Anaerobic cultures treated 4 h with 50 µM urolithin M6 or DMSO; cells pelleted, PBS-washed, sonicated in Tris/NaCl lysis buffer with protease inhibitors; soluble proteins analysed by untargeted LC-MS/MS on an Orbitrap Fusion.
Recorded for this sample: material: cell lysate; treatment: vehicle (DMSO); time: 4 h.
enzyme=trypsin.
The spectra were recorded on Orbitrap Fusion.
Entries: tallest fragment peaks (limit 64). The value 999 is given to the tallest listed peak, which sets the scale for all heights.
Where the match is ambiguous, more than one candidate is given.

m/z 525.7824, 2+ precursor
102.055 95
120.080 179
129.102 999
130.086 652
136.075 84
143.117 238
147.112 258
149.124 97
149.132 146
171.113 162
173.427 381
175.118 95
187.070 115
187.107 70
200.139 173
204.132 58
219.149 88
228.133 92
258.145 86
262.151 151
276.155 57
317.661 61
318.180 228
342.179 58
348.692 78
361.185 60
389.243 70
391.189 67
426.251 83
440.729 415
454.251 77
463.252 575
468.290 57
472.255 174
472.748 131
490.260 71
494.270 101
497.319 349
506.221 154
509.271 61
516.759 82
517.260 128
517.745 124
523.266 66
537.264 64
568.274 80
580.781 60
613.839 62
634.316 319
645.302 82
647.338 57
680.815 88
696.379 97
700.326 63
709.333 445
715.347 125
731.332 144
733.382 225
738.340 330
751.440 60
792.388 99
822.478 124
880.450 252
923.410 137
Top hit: AVFVKDESR
Match confidence: 0.99
Formula: C46H75N13O15 | Monoisotopic mass: 1049.5506 Da | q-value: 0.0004 | Source protein: Putative diaminopropionate ammonia-lyase (CLOSTASPAR_05265, C0D7L8) | Protein positions: 84-92 | Organism: [Clostridium] asparagiforme | Order not fixed by the main ion series: none
Peak identities: {"102.055": "imm E", "120.080": "imm F", "143.117": "a2", "171.113": "b2", "175.118": "y1", "262.151": "y2", "317.661": "y5(2+)", "318.180": "b3", "391.189": "y3", "440.729": "y7(2+)", "490.260": "y8(2+)", "506.221": "y4", "634.316": "y5", "733.382": "y6", "880.450": "y7"}